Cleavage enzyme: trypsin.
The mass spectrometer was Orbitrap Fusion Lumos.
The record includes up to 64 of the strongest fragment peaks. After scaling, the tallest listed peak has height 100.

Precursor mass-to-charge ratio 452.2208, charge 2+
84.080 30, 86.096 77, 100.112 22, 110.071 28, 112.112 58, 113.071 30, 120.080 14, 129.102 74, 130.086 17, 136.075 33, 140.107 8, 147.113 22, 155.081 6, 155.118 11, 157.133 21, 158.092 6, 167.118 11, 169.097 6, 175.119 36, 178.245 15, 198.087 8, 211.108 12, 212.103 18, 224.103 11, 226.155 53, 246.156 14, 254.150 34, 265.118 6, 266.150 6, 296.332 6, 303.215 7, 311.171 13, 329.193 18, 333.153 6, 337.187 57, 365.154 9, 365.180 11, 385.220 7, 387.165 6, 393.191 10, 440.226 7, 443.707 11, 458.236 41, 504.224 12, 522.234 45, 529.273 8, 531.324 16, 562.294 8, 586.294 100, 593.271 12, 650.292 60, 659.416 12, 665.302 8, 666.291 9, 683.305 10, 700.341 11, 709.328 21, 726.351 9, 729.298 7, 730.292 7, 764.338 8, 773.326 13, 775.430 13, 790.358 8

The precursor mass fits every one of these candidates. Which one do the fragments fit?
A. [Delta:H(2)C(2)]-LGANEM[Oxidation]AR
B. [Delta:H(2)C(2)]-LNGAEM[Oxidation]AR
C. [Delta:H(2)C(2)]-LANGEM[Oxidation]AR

The answer is B.

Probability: 0.85
Ion assignments: {"175.119": "y1", "246.156": "y2", "393.191": "y3", "522.234": "y4", "593.271": "y5", "650.292": "y6", "764.338": "y7", "140.107": "b1", "254.150": "b2", "311.171": "b3", "158.092": "y1-NH3", "329.193": "y3-CH4SO", "458.236": "y4-CH4SO", "504.224": "y4-H2O", "529.273": "y5-CH4SO", "586.294": "y6-CH4SO", "700.341": "y7-CH4SO", "365.180": "b4-NH3", "112.112": "a1", "226.155": "a2", "443.707": "precursor-NH3 2+", "86.096": "L/I immonium"}